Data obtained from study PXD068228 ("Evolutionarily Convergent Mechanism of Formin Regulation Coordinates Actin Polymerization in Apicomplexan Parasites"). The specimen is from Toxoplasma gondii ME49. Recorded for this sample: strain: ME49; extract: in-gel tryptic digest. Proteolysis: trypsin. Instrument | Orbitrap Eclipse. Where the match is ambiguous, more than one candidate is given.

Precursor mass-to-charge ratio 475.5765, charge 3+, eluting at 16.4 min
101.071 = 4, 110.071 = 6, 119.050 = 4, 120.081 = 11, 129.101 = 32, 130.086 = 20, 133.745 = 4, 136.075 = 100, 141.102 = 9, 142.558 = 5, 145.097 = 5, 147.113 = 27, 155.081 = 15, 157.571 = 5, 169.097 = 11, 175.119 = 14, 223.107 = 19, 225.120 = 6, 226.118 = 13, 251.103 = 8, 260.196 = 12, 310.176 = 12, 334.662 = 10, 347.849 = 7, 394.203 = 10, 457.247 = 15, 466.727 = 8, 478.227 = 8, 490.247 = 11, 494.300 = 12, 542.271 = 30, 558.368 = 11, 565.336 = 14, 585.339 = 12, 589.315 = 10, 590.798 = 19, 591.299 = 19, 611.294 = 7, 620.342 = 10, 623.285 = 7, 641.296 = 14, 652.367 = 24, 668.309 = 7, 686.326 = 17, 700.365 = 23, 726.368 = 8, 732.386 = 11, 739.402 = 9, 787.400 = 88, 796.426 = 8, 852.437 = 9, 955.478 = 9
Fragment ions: {"y1": 147.113, "y2": 260.196, "y4": 494.300, "y5": 565.336, "y6": 652.367, "y7": 739.402, "y8": 796.426, "b6": 542.271, "b8": 686.326, "y1-H2O": 129.101, "y1-NH3": 130.086, "y11-H2O^2": 490.247, "b7-H2O": 611.294, "b8-H2O": 668.309, "b8-H2O^2": 334.662, "immonium F": 120.081}
ID: RPSSGGSGSSASFIK, very high
Modified residues: none
Elemental formula: C59H97N19O22
Mass error: +1.5 ppm
Backbone bonds with an ion: 8 of 14
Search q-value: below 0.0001
Taxon: Toxoplasma gondii
Measured neutral mass: 1423.708 Da
Residues the ladder does not order: R1-G6, S12-F13
Likely interfering peptide: YSDKFYK/2 at m/z 475.73, with b2 251.103, y2 310.176, y3 457.247, y4 585.339, b5 641.296, y5 700.365, y6 787.400